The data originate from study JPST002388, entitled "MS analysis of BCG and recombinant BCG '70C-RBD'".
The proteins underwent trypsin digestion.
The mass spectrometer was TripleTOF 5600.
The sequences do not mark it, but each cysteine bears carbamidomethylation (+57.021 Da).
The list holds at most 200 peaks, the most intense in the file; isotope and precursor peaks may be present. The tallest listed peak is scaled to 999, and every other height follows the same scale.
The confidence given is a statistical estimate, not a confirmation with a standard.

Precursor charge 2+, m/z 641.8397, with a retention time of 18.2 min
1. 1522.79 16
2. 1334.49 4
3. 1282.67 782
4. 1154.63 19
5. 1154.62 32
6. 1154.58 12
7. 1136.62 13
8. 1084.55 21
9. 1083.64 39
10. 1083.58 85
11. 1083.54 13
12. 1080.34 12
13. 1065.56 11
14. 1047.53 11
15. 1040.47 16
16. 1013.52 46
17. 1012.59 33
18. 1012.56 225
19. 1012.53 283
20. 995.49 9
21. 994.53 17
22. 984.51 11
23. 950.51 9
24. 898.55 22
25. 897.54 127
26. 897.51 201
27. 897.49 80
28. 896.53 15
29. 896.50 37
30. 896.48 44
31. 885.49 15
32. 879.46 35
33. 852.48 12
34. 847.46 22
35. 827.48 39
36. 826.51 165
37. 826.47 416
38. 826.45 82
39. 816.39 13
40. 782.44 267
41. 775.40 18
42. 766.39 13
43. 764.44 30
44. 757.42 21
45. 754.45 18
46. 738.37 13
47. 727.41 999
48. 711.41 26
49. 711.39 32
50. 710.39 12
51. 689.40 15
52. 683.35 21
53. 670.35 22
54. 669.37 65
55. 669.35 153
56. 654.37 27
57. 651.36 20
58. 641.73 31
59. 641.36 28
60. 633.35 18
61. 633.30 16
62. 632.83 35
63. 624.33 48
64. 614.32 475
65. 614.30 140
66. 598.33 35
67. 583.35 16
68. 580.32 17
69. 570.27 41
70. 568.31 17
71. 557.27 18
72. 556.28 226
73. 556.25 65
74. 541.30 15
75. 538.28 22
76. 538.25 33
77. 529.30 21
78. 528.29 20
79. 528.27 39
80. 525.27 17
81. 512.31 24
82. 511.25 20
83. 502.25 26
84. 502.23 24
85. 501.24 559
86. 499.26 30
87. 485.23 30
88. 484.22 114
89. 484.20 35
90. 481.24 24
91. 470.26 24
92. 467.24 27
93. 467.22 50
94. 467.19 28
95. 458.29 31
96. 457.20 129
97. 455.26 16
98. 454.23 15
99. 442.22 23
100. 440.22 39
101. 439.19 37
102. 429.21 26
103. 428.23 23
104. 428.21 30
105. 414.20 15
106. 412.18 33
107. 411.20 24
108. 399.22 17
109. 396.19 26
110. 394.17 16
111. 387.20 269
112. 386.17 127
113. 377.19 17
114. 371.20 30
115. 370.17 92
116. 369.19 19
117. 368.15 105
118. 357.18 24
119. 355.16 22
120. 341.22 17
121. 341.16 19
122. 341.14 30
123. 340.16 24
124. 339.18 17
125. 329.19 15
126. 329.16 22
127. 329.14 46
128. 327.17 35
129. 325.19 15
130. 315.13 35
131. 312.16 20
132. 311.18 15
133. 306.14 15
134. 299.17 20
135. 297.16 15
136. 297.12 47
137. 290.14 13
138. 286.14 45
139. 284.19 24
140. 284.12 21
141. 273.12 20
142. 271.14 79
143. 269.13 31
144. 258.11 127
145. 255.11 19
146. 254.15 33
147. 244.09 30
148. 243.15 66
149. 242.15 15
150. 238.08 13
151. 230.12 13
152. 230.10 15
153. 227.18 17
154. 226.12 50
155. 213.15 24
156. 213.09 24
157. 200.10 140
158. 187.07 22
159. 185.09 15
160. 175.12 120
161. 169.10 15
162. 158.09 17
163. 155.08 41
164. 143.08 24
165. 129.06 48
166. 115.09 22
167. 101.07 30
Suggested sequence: GAAADAVLLNPDR
Certainty: very strong
Calculated monoisotopic mass: 1281.6677 Da
Error: -2.2 ppm
Bonds covered: 11 of 12
Measured neutral mass: 1281.665 Da
Explained peaks: 175.12 (y1), 290.14 (y2), 387.20 (y3), 501.24 (y4), 614.32 (y5), 727.41 (y6), 826.47 (y7), 897.51 (y8), 1012.53 (y9), 1083.58 (y10), 1154.62 (y11), 129.06 (b2), 200.10 (b3), 271.14 (b4), 386.17 (b5), 457.20 (b6), 556.28 (b7), 669.35 (b8), 782.44 (b9), 896.48 (b10), 158.09 (y1-NH3), 273.12 (y2-NH3), 369.19 (y3-H2O), 370.17 (y3-NH3), 484.22 (y4-NH3), 710.39 (y6-NH3), 994.53 (y9-H2O), 1065.56 (y10-H2O), 1136.62 (y11-H2O), 368.15 (b5-H2O), 439.19 (b6-H2O), 764.44 (b9-H2O), 879.46 (b10-NH3), 101.07 (a2), 243.15 (a4), 429.21 (a6), 641.36 (a8), 754.45 (a9), 632.83 (prec-H2O²⁺), 1282.67 (prec), 115.09 (AA-CO internal), 143.08 (AA internal), 185.09 (PD-CO internal), 187.07 (AD internal), 213.09 (PD internal), 213.15 (VL internal), 227.18 (LL internal), 258.11 (AAD internal), 284.19 (AVL internal), 286.14 (DAV internal), 329.14 (AAAD internal), 341.22 (LLN internal), 357.18 (ADAV internal), 399.22 (DAVL internal), 440.22 (LNPD internal), 502.25 (y4 13C), 670.35 (b8 13C), 827.48 (y7 13C), 1013.52 (y9 13C)